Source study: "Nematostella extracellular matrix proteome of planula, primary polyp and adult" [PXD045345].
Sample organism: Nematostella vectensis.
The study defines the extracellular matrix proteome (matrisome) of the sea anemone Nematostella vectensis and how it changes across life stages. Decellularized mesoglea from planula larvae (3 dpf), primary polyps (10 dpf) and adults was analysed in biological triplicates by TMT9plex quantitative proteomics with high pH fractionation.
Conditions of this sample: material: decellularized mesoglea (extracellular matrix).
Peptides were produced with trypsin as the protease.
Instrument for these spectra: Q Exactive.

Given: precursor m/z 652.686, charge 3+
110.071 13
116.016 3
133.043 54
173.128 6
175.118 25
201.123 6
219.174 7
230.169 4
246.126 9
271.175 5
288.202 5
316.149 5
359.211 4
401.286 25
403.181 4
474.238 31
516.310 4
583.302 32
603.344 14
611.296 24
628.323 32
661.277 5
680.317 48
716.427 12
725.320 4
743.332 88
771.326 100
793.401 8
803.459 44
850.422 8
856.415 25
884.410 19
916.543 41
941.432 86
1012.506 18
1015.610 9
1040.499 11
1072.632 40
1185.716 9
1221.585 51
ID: [TMT6plex]-EDHC[Carbamidomethyl]IGVLSLSDILR, probability 99%
Modifications: a TMT 6/10/11-plex tag on the N-terminus and carbamidomethylation on C4
Intensity explained: 81%
Bond coverage: 14 of 14
Protein match: CBS domain-containing protein (NEMVEDRAFT_v1g163878, A7RXK5)
Position in protein: 448-462
Species: Nematostella vectensis
Precursor neutral mass: 1955.036 Da
Interpreted peaks: 175.118 y1+, 288.202 y2+, 401.286 y3+, 516.310 y4+, 603.344 y5+, 716.427 y6+, 803.459 y7+, 916.543 y8+, 1015.610 y9+, 1072.632 y10+, 1185.716 y11+, 359.211 b1+, 474.238 b2+, 611.296 b3+, 771.326 b4+, 884.410 b5+, 941.432 b6+, 1040.499 b7+, 271.175 y2-NH3+, 583.302 a3+, 743.332 a4+, 856.415 a5+, 1012.506 a7+, 173.128 internal LS-CO, 201.123 internal LS, 316.149 internal LSD, 403.181 internal SLSD, 110.071 imm. H, 133.043 imm. C(cam), 230.169 cleaved tag